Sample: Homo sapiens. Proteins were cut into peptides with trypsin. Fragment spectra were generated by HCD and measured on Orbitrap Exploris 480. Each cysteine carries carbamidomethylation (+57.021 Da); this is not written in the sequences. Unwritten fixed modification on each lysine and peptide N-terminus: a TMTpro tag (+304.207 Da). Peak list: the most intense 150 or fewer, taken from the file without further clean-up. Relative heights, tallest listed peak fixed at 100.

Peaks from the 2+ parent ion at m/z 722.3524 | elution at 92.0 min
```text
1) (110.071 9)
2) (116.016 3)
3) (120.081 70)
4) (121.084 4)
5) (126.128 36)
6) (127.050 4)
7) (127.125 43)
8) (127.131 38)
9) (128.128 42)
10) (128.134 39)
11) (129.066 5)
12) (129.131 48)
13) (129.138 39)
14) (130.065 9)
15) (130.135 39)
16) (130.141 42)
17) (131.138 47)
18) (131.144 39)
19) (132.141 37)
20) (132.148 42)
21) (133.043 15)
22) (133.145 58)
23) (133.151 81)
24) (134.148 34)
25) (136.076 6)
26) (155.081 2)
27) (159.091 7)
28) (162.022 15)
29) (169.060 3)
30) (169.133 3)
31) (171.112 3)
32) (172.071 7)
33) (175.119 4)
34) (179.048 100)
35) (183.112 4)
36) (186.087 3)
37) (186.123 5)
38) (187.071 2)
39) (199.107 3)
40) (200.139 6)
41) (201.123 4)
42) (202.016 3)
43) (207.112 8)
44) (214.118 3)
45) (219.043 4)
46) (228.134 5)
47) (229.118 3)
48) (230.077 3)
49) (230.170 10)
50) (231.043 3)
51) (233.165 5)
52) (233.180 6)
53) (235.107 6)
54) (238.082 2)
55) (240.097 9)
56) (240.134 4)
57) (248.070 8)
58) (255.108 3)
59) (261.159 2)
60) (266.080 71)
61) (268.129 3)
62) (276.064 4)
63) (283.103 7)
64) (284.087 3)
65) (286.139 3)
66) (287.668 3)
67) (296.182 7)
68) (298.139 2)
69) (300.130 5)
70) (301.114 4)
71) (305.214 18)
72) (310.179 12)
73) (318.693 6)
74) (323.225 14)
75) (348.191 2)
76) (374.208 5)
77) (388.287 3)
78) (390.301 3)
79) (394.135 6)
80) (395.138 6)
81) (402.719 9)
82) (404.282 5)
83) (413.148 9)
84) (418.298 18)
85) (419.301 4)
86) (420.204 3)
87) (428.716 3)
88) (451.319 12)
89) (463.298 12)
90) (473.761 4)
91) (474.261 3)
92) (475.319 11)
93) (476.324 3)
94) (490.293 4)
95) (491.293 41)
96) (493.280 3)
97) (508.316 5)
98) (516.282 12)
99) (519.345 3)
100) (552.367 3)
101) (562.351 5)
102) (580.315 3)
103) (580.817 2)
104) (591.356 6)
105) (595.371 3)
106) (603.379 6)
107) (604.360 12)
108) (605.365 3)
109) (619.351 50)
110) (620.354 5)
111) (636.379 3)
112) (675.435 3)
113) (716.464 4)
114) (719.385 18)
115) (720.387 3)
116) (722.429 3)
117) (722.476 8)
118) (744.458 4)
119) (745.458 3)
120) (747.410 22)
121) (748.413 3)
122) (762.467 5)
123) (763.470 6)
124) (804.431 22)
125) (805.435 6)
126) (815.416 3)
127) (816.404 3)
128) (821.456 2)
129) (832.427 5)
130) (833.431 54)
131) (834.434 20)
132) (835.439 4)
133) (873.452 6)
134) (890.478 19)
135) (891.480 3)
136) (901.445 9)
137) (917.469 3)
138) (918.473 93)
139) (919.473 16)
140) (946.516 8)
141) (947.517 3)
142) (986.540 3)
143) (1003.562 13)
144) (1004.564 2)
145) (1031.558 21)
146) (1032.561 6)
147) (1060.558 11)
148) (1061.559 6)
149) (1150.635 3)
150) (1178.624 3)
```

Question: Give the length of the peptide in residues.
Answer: Its length is 9 residues.

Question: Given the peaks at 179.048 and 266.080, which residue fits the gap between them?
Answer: Subtraction gives 87.032, which matches the residue mass of serine (S) (87.032).

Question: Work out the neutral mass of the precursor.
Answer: 1442.690 Da, which is the difference m/z − 1.00728 multiplied by 2.

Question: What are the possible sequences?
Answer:
  WQQGNIFSC, probability 0.99

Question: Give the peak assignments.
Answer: Imm-F (120.081), Imm-F iso1 (121.084), reporter ion (126.128), reporter ion (127.125), reporter ion (127.131), reporter ion (128.128), reporter ion (128.134), reporter ion (129.131), reporter ion (129.138), reporter ion (130.135), reporter ion (130.141), reporter ion (131.138), reporter ion (131.144), reporter ion (132.141), reporter ion (132.148), Imm-C(cam) (133.043), reporter ion (133.145), reporter ion (133.151), reporter ion (134.148), Imm-W (159.091), internal-GN (172.071), y1 (179.048), internal-QG (186.087), internal-NI-CO (200.139), internal-FS-CO (207.112), internal-NI (228.134), internal-IF-CO (233.165), internal-FS (235.107), y2-H2O (248.070), internal-IF (261.159), y2 (266.080), internal-QGN (300.130), intact tag (305.214), internal-IFS (348.191), y3-H2O (395.138), y3 (413.148), a1 (463.298), b1 (491.293), a2 (591.356), b2 (619.351), b2 iso1 (620.354), b3 (747.410), b3 iso1 (748.413), b4 (804.431), b4 iso1 (805.435), a5 (890.478), a5 iso1 (891.480), b5-NH3 (901.445), b5 (918.473), b5 iso1 (919.473), a6 (1003.562), a6 iso1 (1004.564), b6 (1031.558), b6 iso1 (1032.561), a7 (1150.635), b7 (1178.624)

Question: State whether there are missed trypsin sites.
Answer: None present.